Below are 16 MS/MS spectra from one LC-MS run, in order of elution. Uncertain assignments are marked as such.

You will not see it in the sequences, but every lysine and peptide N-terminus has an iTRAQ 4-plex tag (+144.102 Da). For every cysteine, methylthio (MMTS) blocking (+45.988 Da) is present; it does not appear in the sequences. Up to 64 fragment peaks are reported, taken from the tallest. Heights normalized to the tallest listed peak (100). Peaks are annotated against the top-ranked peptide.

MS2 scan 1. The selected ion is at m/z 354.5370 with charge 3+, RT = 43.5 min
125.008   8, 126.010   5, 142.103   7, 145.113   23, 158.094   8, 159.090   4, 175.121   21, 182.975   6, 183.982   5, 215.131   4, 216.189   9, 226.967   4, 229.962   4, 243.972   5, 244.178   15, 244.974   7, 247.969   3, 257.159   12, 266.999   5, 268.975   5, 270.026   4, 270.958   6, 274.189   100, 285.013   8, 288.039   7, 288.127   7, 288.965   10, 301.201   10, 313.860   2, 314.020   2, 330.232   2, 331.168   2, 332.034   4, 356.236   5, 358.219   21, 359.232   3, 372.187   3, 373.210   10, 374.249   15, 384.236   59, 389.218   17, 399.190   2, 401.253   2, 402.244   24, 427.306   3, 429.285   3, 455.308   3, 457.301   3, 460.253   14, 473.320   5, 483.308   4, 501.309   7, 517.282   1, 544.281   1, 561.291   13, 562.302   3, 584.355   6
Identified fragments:
158.094	y1-NH3+
175.121	y1+
244.178	b1+
257.159	y2-NH3+
274.189	y2+
301.201	b2+
372.187	y3-NH3+
373.210	internal TVTA
374.249	a3+
384.236	b3-H2O+
389.218	y3+
402.244	b3+
460.253	y4+
473.320	a4+
483.308	b4-H2O+
501.309	b4+
544.281	y5-NH3+
561.291	y5+
584.355	b5-H2O+
ID: VGTVTADVR
Match probability: 0.99
Competing matches: n/a
Monoisotopic mass: 1060.5999 Da; Error: -10.0 ppm; Matched intensity: 62%; Residues the ladder does not order: none

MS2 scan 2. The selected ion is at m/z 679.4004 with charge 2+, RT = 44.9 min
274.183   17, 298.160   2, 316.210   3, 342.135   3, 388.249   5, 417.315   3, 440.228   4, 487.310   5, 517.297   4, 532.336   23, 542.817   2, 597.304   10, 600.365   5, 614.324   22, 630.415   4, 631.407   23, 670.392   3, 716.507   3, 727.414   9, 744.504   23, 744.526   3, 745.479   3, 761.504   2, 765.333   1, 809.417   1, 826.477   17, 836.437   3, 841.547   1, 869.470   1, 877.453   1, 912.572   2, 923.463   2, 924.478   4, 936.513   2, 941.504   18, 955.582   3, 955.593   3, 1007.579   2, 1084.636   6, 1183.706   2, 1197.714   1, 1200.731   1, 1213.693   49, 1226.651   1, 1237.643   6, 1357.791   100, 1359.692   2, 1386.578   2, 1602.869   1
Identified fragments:
274.183	y2+
417.315	b1+
532.336	b2+
542.817	b7++
597.304	y5-NH3+
614.324	y5+
631.407	b3+
670.392	precursor-H2O++
727.414	y6+
826.477	y7+
841.547	b5+
924.478	y8-NH3+
941.504	y8+
955.582	b6+
1084.636	b7+
1183.706	b8+
ID: KDVIPNEVR
Match probability: 0.99
Competing matches: n/a
Monoisotopic mass: 1356.7969 Da; Error: -7.8 ppm; Matched intensity: 39%; Residues the ladder does not order: none

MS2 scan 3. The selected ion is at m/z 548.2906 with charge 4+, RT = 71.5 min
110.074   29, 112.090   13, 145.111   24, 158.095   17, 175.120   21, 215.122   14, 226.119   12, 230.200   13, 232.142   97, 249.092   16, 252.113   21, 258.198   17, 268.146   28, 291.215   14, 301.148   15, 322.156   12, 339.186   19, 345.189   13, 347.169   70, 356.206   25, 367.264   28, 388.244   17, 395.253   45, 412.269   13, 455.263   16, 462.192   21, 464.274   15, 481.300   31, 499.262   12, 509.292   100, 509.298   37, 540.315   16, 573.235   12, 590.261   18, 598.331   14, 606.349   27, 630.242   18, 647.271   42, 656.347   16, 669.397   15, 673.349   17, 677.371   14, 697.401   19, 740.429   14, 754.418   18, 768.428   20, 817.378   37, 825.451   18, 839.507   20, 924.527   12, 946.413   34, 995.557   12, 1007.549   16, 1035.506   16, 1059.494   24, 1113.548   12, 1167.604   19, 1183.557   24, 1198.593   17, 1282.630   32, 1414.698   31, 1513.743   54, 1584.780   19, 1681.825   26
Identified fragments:
110.074	immonium H
145.111	whole tag
158.095	y1-NH3+
175.120	y1+
230.200	a1+
232.142	y2+
258.198	b1+
347.169	y3+
356.206	internal AQR
367.264	a2+
395.253	b2+
462.192	y4+
481.300	a3+
509.298	b3+
573.235	y5-NH3+
590.261	y5+
606.349	b4+
630.242	y6-NH3+
647.271	y6+
817.378	y8+
946.413	y9+
1059.494	y10+
1198.593	y11-NH3+
1414.698	y13+
1513.743	y14+
1584.780	y15+
ID: IHNPAVAQRLEGLGQDDGR
Match probability: 0.99
Competing matches: n/a
Monoisotopic mass: 2189.1423 Da; Error: -4.1 ppm; Matched intensity: 53%; Residues the ladder does not order: A7-R9, G12-L13

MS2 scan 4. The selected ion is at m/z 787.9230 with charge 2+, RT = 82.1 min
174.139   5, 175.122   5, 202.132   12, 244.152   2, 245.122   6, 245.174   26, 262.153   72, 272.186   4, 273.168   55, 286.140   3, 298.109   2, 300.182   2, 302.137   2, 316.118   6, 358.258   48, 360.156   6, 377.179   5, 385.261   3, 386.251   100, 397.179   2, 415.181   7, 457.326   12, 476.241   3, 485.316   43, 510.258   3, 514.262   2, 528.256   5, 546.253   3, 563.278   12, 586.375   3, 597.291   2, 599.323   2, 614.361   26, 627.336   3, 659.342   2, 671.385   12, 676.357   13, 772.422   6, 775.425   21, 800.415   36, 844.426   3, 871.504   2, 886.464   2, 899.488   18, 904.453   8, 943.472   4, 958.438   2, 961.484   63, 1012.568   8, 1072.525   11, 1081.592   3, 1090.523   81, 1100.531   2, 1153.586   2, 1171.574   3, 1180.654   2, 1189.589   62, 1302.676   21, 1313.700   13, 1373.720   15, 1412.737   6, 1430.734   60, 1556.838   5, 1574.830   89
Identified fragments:
175.122	y1+
202.132	b1+
245.122	y2-NH3+
245.174	a2+
262.153	y2+
273.168	b2+
286.140	internal VEG
358.258	a3+
360.156	y3-NH3+
377.179	y3+
386.251	b3+
415.181	internal VEGE
476.241	y4+
485.316	b4+
546.253	y5-NH3+
563.278	y5+
614.361	b5+
659.342	y6-NH3+
671.385	b6+
676.357	y6+
772.422	a7+
775.425	y7+
800.415	b7+
886.464	y8-H2O+
899.488	b8+
904.453	y8+
943.472	y9-H2O+
961.484	y9+
1012.568	b9+
1072.525	y10-H2O+
1081.592	b10-H2O+
1090.523	y10+
1171.574	y11-H2O+
1180.654	b11-H2O+
1189.589	y11+
1302.676	y12+
1313.700	b12+
1373.720	y13+
ID: GALVEGEVISVDSR
Match probability: 0.99
Competing matches: n/a
Monoisotopic mass: 1573.8433 Da; Error: -7.5 ppm; Matched intensity: 78%; Residues the ladder does not order: none

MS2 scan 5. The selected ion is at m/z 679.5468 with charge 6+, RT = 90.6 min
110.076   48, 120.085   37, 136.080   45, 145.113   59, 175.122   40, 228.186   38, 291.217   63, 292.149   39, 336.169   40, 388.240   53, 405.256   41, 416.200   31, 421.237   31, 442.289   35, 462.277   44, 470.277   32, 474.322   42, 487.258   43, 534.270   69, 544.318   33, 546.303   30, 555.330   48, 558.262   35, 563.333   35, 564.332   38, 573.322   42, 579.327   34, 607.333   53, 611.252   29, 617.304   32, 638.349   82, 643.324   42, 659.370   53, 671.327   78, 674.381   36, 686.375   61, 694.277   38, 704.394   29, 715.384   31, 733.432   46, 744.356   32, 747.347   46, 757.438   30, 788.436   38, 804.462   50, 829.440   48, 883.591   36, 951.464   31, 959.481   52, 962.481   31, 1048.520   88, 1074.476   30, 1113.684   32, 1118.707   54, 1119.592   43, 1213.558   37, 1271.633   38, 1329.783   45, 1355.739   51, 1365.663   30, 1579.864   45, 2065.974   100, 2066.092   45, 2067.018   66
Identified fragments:
291.217	y1+
405.256	y2+
442.289	b4++
462.277	y3+
474.322	b2+
544.318	y13+++
546.303	y4-NH3+
555.330	b6++
563.333	y4+
733.432	y6+
757.438	y12-H2O++
804.462	b10++
883.591	b4+
1118.707	y8+
2067.018	b15+
ID: GKHKPEYTPHADTGDYIVVINADKIAVTGNK
Match probability: 0.90
Competing matches: n/a
Monoisotopic mass: 4071.2362 Da; Error: +0.2 ppm; Matched intensity: 23%; Residues the ladder does not order: G1-K2, H3-K4, P5-E6, Y7-H10, A11-D15, Y16-V18, V19-D23, K24-I25, A26-V27

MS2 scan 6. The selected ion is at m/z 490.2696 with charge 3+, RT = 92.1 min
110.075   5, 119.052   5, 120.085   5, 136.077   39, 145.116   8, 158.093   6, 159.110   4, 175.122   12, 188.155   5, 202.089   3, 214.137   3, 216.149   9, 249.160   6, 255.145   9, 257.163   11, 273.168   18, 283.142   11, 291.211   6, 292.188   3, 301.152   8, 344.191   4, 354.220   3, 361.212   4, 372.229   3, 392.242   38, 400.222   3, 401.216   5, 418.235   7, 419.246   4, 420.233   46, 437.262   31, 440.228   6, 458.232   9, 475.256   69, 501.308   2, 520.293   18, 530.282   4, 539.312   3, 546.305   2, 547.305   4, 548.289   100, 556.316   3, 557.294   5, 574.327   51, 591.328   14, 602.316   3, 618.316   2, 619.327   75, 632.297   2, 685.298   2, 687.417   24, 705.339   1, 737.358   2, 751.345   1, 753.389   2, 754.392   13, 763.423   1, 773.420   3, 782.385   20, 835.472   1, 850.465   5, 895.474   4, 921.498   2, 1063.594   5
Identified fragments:
136.077	immonium Y
158.093	y1-NH3+
175.122	y1+
188.155	a1+
216.149	b1+
257.163	y2-NH3+
273.168	b2+
344.191	y3-NH3+
361.212	y3+
392.242	a3+
400.222	y4-H2O+
401.216	y4-NH3+
418.235	y4+
420.233	b3+
458.232	y5-NH3+
475.256	y5+
520.293	a4+
530.282	b4-H2O+
548.289	b4+
556.316	y6-H2O+
557.294	y6-NH3+
574.327	y6+
591.328	a5+
602.316	b5-NH3+
618.316	y12-H2O++
619.327	b5+
687.417	y7+
754.392	a6+
782.385	b6+
850.465	y8+
895.474	b7+
921.498	y9+
ID: AGFQAYLVGGSVR
Match probability: 0.99
Competing matches: n/a
Monoisotopic mass: 1467.7956 Da; Error: -5.9 ppm; Matched intensity: 80%; Residues the ladder does not order: S11-V12

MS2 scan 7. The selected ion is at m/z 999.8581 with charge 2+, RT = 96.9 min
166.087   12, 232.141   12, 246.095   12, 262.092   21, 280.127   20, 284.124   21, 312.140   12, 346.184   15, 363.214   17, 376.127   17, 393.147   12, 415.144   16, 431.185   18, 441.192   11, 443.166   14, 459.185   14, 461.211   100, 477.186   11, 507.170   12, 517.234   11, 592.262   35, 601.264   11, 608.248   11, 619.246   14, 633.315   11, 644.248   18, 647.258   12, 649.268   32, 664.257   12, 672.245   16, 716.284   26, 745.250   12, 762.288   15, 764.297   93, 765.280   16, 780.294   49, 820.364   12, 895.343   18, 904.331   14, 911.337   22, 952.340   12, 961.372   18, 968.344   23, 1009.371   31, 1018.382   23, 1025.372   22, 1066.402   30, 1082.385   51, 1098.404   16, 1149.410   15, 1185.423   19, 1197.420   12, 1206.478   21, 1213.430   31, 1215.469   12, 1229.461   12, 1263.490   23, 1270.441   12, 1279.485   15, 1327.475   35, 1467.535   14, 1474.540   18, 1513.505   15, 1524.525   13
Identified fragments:
166.087	y1+
232.141	b1+
280.127	y3+
346.184	b3+
461.211	b4+
601.264	b6-CH4SO+
608.248	b5+
647.258	b6-H2O+
672.245	y7+
762.288	b7-H2O+
780.294	b7+
911.337	b8+
961.372	b10-CH4SO+
968.344	b9+
1025.372	b10+
1082.385	b11+
1213.430	b12+
1270.441	b13+
1327.475	b14+
ID: SGGDM(ox)GDMGGGMGGMGGM(ox)GGF
Match probability: 0.40
Competing matches: SGGDM(ox)GDMGGGMGGM(ox)GGMGGF, probability 0.35; SGGDMGDM(ox)GGGMGGMGGM(ox)GGF, probability 0.10; SGGDMGDM(ox)GGGMGGM(ox)GGMGGF, probability 0.10

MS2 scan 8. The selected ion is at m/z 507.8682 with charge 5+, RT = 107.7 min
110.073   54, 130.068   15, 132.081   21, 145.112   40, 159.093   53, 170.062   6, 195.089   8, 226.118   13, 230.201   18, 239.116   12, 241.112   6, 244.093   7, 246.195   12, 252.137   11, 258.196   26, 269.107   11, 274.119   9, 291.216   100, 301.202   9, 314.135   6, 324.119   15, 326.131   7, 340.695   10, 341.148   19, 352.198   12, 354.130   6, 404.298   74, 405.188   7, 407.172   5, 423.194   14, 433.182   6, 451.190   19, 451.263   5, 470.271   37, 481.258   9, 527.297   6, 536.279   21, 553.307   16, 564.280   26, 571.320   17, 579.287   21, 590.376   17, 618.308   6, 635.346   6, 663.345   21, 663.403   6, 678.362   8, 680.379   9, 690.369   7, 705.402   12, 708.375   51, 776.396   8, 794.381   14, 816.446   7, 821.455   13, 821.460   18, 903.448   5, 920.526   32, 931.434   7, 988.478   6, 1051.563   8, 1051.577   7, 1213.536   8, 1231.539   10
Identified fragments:
110.073	immonium H
159.093	immonium W
195.089	internal HG
226.118	internal PQ
230.201	a1+
241.112	internal MH-CO
244.093	internal QD
258.196	b1+
269.107	internal MH
291.216	y1+
314.135	internal PDT
352.198	internal THL
404.298	y2+
451.190	internal PDTH
451.263	internal THLV
470.271	b3+
481.258	internal HLVM
553.307	b4-H2O+
564.280	internal PDTHL
571.320	b4+
590.376	y3+
663.345	internal PDTHLV
680.379	a5+
690.369	b5-H2O+
705.402	y4+
708.375	b5+
816.446	y5-NH3+
821.460	b6+
920.526	b7+
1051.577	b8+
ID: IPDTHLVMHGSSSVPQDWLK
Match probability: 0.99
Competing matches: n/a
Monoisotopic mass: 2534.3195 Da; Error: -5.9 ppm; Matched intensity: 65%; Residues the ladder does not order: P2-D3, H9-Q16

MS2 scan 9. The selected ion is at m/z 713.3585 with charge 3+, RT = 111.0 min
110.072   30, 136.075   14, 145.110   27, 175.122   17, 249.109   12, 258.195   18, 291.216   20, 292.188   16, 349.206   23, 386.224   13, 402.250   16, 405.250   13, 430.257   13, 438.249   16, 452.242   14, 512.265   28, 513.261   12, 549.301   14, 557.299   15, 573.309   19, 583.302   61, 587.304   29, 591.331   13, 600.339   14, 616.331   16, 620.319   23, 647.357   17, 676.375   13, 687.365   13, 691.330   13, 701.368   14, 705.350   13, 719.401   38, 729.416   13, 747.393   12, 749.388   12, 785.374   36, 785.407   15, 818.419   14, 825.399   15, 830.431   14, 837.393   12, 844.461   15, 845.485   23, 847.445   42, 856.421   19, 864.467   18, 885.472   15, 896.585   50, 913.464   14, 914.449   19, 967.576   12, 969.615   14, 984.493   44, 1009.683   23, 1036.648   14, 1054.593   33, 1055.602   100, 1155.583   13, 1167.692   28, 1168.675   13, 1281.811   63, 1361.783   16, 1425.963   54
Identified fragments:
110.072	immonium H
136.075	immonium Y
145.110	whole tag
175.122	y1+
349.206	b2+
512.265	b3+
549.301	y5+
583.302	b4+
719.401	y7+
785.374	b6+
830.431	y8-NH3+
856.421	b7+
ID: GFYAMAAGAVAHQVATSSVR
Match probability: 0.90
Competing matches: n/a
Monoisotopic mass: 2137.0860 Da; Error: -15.1 ppm; Matched intensity: 23%; Residues the ladder does not order: G1-F2, M5-A6, G8-Q13, V14-A15, T16-V19

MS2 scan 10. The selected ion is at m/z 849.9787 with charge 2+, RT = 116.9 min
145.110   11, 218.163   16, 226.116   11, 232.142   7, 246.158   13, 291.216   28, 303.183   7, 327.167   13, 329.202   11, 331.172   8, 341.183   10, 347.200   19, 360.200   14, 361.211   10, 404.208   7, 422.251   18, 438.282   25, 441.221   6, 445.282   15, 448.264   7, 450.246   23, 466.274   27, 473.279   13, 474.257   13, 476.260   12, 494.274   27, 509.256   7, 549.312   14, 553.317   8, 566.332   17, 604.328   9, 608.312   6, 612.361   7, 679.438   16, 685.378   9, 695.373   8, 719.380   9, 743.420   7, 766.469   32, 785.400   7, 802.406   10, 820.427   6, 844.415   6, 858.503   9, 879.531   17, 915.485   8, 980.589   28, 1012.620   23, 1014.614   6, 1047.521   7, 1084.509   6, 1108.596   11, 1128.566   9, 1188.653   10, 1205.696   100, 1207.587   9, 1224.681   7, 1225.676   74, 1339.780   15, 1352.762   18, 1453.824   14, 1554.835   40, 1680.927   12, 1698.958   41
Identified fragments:
145.110	whole tag
218.163	a1+
226.116	internal PQ
246.158	b1+
291.216	y1+
327.167	internal PQT
347.200	b2+
438.282	y2+
466.274	a3+
476.260	b3-H2O+
494.274	b3+
549.312	y3-NH3+
566.332	y3+
679.438	y4+
719.380	b5+
766.469	y5+
802.406	b6-H2O+
820.427	b6+
879.531	y6+
980.589	y7+
1188.653	y9-NH3+
1205.696	y9+
1352.762	y10+
1453.824	y11+
1698.958	precursor+
ID: TTFPQTLSLQFK
Match probability: 0.99
Competing matches: n/a
Monoisotopic mass: 1697.9596 Da; Error: -9.9 ppm; Matched intensity: 53%; Residues the ladder does not order: P4-Q5

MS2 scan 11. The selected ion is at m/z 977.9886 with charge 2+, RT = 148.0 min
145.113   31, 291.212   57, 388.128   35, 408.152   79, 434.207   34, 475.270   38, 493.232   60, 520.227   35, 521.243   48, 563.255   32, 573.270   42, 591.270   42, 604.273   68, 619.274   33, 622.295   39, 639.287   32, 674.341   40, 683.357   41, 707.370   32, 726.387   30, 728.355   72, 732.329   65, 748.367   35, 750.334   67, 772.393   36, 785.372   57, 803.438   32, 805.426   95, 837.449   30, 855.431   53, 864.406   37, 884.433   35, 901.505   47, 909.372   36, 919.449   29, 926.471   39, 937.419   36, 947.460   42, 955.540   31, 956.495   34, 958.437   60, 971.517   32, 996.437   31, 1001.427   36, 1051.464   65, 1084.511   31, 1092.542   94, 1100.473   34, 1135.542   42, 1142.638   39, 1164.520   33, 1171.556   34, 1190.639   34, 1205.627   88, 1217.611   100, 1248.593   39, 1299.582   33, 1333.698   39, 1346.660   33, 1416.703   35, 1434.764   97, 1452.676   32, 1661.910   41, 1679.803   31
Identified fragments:
408.152	b2+
493.232	a3+
521.243	b3+
604.273	b4-H2O+
732.329	b5-H2O+
750.334	b5+
805.426	y7+
1333.698	y12+
1434.764	y13+
1661.910	y15+
1679.803	b14+
ID: CNITQISSLGLVEMTR
Match probability: 0.90
Competing matches: n/a
Monoisotopic mass: 1953.9808 Da; Error: -9.3 ppm; Matched intensity: 24%; Residues the ladder does not order: I6-L9, G10-M14, T15-R16

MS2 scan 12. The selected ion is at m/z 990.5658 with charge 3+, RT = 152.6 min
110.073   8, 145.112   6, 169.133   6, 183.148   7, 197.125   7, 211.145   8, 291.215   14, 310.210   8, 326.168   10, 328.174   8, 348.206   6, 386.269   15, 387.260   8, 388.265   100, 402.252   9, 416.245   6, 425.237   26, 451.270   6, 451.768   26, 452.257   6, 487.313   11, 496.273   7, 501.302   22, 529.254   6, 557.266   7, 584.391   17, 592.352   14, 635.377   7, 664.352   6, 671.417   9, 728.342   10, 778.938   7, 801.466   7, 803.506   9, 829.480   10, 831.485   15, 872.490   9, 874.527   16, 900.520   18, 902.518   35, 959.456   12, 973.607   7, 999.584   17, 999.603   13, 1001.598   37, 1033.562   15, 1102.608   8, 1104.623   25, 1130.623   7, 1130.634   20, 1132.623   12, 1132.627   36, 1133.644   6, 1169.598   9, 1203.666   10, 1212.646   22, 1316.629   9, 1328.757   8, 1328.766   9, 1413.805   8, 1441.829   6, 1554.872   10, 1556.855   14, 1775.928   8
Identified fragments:
291.215	y1+
310.210	internal PVI
326.168	internal IDP
388.265	y2+
416.245	b5++
425.237	internal PVID
451.768	b6++
501.302	b7++
584.391	y4+
671.417	y5+
778.938	b12++
801.466	y6-NH3+
831.485	b5+
874.527	a6+
902.518	b6+
973.607	a7+
1001.598	b7+
1033.562	y9+
1104.623	y10+
1132.627	b8+
1203.666	y11+
1212.646	b9-NH3+
1328.766	b10+
1413.805	y13+
1441.829	b11+
1556.855	b12+
ID: KGPPYAVMPVIDPIVAGTGFSPVPK
Match probability: 0.99
Competing matches: n/a
Monoisotopic mass: 2968.6825 Da; Error: -2.3 ppm; Matched intensity: 59%; Residues the ladder does not order: K1-Y5, P9-V10, P13-I14, G17-F20, P22-V23

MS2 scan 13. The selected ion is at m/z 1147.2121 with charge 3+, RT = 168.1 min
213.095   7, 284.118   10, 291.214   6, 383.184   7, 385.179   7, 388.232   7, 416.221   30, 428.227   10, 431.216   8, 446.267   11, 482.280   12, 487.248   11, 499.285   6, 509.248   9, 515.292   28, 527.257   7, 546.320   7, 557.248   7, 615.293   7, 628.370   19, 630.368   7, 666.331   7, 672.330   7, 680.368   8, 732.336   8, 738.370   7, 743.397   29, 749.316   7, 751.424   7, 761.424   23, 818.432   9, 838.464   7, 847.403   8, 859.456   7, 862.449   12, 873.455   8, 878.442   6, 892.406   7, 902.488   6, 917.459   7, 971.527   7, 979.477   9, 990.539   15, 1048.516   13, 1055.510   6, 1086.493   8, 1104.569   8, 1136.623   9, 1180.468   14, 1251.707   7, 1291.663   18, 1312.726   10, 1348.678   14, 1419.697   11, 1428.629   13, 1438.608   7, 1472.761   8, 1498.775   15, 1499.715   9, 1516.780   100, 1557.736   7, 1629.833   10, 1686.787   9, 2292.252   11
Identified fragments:
284.118	internal PDA
388.232	a3+
416.221	b3+
446.267	y4+
487.248	y9-NH3++
499.285	y5-H2O+
515.292	b4+
527.257	internal PAGPGF
628.370	b5+
666.331	y13-NH3++
743.397	b6+
761.424	y7+
892.406	b7+
990.539	y9+
1048.516	y21-NH3++
1291.663	y12+
1348.678	y13+
1419.697	y14+
1498.775	y15-H2O+
1516.780	y15+
1629.833	y16+
ID: GVDVIDCSSGGM(ox)TPDAVIPAGPGFQTPFASAIR
Match probability: 0.90
Competing matches: n/a
Monoisotopic mass: 3438.6380 Da; Error: -6.8 ppm; Matched intensity: 53%; Residues the ladder does not order: G1-D3, S8-V17, P22-F24, Q25-T26, P27-A29, S30-R33

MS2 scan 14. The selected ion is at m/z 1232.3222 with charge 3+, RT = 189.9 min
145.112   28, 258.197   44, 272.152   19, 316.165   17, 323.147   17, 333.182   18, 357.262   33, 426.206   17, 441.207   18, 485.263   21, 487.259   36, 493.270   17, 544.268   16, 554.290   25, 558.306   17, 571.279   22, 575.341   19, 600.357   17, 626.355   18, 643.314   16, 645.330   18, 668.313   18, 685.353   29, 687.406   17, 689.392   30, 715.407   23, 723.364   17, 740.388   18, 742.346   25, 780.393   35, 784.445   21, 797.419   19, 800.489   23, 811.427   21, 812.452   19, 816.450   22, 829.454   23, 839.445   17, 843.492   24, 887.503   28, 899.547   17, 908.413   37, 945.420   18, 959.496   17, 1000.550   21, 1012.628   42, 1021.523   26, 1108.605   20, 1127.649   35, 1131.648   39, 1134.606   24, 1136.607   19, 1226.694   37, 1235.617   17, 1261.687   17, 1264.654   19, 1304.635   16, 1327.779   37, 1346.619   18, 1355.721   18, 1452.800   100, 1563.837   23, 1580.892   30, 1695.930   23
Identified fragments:
258.197	b1+
316.165	y3-NH3+
333.182	y3+
357.262	b2+
687.406	y6+
689.392	b13++
800.489	y7+
843.492	b8+
1000.550	b19++
1580.892	y14+
1695.930	y15+
ID: IVPGGAFGVGHQILTSSSFDQPEVDLVLQLLSAR
Match probability: 0.90
Competing matches: n/a
Monoisotopic mass: 3693.9852 Da; Error: -10.9 ppm; Matched intensity: 18%; Residues the ladder does not order: P3-G8, V9-I13, L14-F19, Q21-V27, Q29-L31, S32-R34

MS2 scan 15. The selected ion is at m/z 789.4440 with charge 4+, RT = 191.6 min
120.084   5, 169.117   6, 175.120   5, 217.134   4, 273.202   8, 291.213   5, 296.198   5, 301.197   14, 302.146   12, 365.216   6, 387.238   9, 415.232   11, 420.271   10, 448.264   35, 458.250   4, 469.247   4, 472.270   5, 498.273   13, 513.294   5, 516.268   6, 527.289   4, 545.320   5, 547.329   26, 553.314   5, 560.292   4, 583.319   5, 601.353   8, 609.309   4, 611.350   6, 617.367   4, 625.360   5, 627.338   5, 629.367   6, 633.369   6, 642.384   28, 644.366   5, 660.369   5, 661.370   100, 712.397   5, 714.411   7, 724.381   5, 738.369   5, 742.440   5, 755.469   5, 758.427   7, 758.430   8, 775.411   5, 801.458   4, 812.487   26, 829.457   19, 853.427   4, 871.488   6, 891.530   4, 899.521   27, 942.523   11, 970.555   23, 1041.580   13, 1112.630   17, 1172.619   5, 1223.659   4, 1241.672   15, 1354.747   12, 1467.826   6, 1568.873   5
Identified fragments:
175.120	y1+
273.202	a2+
301.197	b2+
302.146	internal PFG
415.232	internal PFGL
420.271	a3+
448.264	b3+
547.329	b4+
625.360	y6-NH3+
642.384	y6+
661.370	b5+
755.469	y7+
758.430	b6+
801.458	a7+
812.487	y8+
829.457	b7+
899.521	y9+
970.555	y10+
1041.580	y11+
1112.630	y12+
1172.619	b10+
1223.659	y13-H2O+
1241.672	y13+
1354.747	y14+
1467.826	y15+
1568.873	y16+
ID: GVFVNPALTEPFGLTLLEAAASGLPVVATR
Match probability: 0.99
Competing matches: n/a
Monoisotopic mass: 3153.7560 Da; Error: -2.9 ppm; Matched intensity: 67%; Residues the ladder does not order: G1-V2, L8-E10, P11-L14, P25-T29

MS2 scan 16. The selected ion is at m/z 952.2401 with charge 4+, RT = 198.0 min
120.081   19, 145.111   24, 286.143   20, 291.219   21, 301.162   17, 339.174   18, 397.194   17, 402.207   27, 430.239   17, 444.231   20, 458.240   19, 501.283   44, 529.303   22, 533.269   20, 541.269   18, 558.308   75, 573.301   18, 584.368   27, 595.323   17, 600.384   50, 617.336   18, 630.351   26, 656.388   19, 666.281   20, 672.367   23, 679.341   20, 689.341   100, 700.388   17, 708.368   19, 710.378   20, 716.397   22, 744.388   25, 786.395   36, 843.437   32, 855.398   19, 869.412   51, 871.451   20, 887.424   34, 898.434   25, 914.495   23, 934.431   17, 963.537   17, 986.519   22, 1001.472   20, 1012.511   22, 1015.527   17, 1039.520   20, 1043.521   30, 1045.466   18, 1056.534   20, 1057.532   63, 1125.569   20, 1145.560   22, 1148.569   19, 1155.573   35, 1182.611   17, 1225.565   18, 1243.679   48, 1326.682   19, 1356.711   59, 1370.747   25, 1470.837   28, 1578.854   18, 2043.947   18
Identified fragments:
145.111	whole tag
286.143	internal EVG
402.207	b2+
501.283	b3+
541.269	b4-NH3+
558.308	b4+
600.384	y6+
689.341	b5+
786.395	b6+
887.424	b7+
914.495	y9+
986.519	b8+
1039.520	b9-H2O+
1057.532	b9+
1243.679	y12+
ID: QEVGMPTVAVGLITEAMQAEHILVTEQADAVALAR
Match probability: 0.90
Competing matches: n/a
Monoisotopic mass: 3804.9876 Da; Error: -14.8 ppm; Matched intensity: 36%; Residues the ladder does not order: Q1-E2, V10-L23, V24-E26, Q27-D29, A30-R35

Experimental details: Taxon: Acidithiobacillus ferrooxidans ATCC 53993. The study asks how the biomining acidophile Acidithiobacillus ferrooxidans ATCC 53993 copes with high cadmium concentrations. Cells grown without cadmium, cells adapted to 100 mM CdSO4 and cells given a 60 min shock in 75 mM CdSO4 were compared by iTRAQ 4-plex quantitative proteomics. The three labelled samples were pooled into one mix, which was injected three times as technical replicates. Experimental condition: strain: ATCC 53993; material: cells; itraq mix: control (114), adapted to 100 mM CdSO4 (115), 60 min shock in 75 mM CdSO4 (116). Peptides were produced with trypsin as the protease. Measurements were performed with TripleTOF 5600 as the instrument.